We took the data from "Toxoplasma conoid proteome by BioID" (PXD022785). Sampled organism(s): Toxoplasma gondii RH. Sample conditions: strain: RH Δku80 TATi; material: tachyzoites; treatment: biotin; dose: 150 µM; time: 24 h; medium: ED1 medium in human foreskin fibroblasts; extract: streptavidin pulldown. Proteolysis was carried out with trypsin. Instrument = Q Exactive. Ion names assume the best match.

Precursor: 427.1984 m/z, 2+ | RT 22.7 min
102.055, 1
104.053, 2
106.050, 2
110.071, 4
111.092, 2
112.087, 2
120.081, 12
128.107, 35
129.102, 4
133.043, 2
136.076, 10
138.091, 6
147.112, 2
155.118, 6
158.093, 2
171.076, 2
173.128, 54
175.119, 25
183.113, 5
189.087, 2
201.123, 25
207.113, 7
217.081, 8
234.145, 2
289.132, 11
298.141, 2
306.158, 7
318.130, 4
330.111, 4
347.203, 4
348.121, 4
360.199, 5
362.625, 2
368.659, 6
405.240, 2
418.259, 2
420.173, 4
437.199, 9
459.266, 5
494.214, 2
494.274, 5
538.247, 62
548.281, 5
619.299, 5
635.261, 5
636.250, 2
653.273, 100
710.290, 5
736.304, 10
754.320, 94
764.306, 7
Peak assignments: y1 = 175.119 | y2 = 306.158 | y3 = 437.199 | y4 = 538.247 | y5 = 653.273 | y6 = 754.320 | b2 = 201.123 | y1-NH3 = 158.093 | y2-NH3 = 289.132 | y3-NH3 = 420.173 | y5-H2O = 635.261 | y5-NH3 = 636.250 | y6-H2O = 736.304 | y6-H2O²⁺ = 368.659 | b2-H2O = 183.113 | b3-H2O = 298.141 | a2 = 173.128 | int. TD-CO = 189.087 | int. TD = 217.081 | int. TDT = 318.130 | int. DTM-H2O = 330.111 | int. DTM = 348.121 | imm. M = 104.053 | imm. R-NH3 = 112.087
Sequences that fit:
1. VTDTMMR (99%)
Mods: none
Chemical formula: C33H60N10O12S2
Monoisotopic mass: 852.3834 Da
Error: -1.3 ppm
Share of listed intensity explained: 76%
Cleavages seen: 6 of 6
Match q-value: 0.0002
Neutral mass: 852.382 Da